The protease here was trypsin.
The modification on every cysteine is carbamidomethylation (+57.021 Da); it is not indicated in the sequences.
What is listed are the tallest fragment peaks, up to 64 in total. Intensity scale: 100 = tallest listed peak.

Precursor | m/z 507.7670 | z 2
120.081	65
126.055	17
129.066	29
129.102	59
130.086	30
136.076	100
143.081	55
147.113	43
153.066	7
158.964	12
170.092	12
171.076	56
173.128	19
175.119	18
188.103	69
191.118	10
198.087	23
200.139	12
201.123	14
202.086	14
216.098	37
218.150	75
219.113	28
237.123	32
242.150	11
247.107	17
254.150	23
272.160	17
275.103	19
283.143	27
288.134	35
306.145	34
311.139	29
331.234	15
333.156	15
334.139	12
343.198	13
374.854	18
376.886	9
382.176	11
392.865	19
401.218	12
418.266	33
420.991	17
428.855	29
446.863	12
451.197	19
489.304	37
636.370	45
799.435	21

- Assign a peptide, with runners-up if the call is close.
  NTYFASIAK
ID confidence: firm, 99%

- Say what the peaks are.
  y(1) = 147.113; y(2) = 218.150; y(3) = 331.234; y(4) = 418.266; y(5) = 489.304; y(6) = 636.370; y(7) = 799.435; b(2) = 216.098; y(1)-H2O = 129.102; y(1)-NH3 = 130.086; y(2)-H2O = 200.139; y(2)-NH3 = 201.123; b(2)-H2O = 198.087; a(2) = 188.103; int FA-CO = 191.118; int FA = 219.113; int ASI-H2O = 254.150; int ASI = 272.160; int YF-CO = 283.143; int FAS-H2O = 288.134; int FAS = 306.145; int YF = 311.139; int ASIA = 343.198; int YFA = 382.176; imm(F) = 120.081; imm(Y) = 136.076

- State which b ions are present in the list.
  b2.

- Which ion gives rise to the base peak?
  At m/z 136.076 the ion is imm(Y), which denotes the immonium ion of tyrosine.

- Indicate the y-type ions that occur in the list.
  y1, y2, y3, y4, y5, y6 and y7.